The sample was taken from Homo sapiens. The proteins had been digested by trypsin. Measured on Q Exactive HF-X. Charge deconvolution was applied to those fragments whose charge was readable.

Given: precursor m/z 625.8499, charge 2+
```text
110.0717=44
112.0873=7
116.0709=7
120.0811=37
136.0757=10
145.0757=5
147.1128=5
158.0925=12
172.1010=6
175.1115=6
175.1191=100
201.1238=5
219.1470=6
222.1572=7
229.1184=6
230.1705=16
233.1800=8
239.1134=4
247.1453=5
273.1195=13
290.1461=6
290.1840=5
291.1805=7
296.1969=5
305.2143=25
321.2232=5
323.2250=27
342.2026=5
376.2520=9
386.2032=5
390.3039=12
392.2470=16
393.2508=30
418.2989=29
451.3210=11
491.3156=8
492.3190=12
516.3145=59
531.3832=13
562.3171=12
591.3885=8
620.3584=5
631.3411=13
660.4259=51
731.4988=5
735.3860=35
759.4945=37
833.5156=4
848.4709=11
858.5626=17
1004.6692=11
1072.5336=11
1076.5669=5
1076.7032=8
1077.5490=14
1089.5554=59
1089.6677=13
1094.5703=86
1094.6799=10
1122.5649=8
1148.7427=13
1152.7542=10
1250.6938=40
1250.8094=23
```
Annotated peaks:
112.0873	immonium R-17
158.0925	y1-17
175.1191	y1
273.1195	y2-17
290.1461	y2
305.2143	cleaved tag
342.2026	int(DLL)
386.2032	y3-17
392.2470	b1
491.3156	b2
516.3145	y4
620.3584	b3
631.3411	y5
735.3860	b4
848.4709	b5
1250.6938	precursor
Proposed peptide: [TMTpro]-SVEDLLDR
Confidence in the match: 99%
Alternatives: nothing close
Mods: a TMTpro tag on the N-terminus | Calculated monoisotopic mass: 1249.6839 Da | Explained intensity: 33% | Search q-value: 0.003 | Species: Homo sapiens | Stretches of unproven order: none